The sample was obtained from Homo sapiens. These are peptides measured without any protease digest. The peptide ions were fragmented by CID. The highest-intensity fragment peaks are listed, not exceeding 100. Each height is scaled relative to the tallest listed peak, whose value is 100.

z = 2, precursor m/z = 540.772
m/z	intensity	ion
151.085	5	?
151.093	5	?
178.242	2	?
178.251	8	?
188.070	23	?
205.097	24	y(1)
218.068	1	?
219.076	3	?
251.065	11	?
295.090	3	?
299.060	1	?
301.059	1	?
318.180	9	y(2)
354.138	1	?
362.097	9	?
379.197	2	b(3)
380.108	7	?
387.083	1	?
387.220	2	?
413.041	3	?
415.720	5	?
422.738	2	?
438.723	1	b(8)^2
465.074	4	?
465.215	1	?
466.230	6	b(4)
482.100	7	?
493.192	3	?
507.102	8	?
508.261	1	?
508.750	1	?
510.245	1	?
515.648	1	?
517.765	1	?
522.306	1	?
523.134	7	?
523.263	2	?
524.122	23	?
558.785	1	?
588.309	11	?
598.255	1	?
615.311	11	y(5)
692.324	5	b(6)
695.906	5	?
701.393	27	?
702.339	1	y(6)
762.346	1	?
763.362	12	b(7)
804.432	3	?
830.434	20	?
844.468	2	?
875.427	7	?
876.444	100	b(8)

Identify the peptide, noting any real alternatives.
KSYSPEALW
Reliability: 0.99

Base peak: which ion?
It is b(8) at m/z 876.444: the first 8 residues (KSYSPEAL), charge 1+.

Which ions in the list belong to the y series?
y1, y2, y5 and y6.